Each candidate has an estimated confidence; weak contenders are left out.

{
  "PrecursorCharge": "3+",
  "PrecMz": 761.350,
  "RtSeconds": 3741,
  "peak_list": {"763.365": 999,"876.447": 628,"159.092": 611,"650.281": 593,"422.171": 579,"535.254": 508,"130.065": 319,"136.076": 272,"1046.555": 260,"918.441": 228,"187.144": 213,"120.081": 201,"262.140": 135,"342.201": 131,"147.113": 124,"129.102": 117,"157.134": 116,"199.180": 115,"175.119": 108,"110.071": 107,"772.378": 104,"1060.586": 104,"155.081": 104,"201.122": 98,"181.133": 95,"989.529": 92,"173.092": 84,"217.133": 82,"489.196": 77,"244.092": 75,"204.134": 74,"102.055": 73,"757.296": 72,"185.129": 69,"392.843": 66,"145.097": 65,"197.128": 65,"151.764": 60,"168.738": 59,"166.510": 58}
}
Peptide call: ATSEMNTAEDWGLILDIC[Carbamidomethyl]DK - 99%
Elemental formula: C96H152N24O36S2 | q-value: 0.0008
Explained peaks:
y1: 147.11
y2: 262.14
y3: 422.17
y4: 535.25
y5: 650.28
y6: 763.37
y7: 876.45
y8: 989.53
y9: 1046.56
b2: 173.09
y1-H2O: 129.10
b2-H2O: 155.08
a2: 145.10
internal ILD: 342.20
imm(E): 102.06
imm(W): 159.09

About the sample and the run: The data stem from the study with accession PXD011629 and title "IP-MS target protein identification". Sample details: material: SDS-PAGE gel band of immunoprecipitate; treatment: immunoprecipitation with monoclonal antibody; extract: antibody pull-down, in-gel digest. Proteolysis was carried out with trypsin. The fragments were produced by HCD.